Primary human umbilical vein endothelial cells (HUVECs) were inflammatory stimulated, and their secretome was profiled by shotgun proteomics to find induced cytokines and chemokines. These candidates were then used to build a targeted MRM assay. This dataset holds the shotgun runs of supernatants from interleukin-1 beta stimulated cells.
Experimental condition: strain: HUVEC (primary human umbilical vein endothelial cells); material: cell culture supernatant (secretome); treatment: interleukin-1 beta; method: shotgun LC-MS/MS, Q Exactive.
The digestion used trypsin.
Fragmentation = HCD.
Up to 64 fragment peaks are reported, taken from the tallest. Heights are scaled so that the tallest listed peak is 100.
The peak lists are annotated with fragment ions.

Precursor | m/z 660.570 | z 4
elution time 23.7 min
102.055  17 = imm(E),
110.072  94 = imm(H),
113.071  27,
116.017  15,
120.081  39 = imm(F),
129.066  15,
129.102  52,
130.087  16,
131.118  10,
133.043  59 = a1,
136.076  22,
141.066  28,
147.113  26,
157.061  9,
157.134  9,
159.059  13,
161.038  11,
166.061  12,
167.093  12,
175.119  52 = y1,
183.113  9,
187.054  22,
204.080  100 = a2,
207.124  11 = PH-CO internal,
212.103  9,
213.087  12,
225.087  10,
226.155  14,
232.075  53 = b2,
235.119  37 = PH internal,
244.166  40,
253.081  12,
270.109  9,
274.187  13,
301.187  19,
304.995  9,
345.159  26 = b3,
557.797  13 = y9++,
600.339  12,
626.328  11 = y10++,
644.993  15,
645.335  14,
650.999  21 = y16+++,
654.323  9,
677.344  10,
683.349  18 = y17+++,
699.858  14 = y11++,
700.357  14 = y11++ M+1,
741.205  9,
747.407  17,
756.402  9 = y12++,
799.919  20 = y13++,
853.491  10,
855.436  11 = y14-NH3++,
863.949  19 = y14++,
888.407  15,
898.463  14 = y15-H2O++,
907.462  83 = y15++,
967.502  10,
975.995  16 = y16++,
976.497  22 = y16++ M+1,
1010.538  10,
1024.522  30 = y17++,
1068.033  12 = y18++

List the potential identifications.
C[+57.0215]ALC[+57.0215]SPHSQSLFHSPEREVLER
Probability correct: 99%

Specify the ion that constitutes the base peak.
m/z 204.080 is a2: the first 2 residues (CA), charge 1+, minus CO.

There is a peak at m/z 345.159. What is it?
The m/z 345.159 peak is b3, meaning the first 3 residues (CAL), charge 1+.

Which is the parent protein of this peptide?
Hedgehog-interacting protein (HHIP, Q96QV1), residues 112 to 133.

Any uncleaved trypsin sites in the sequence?
The number of missed sites is 1: after R17.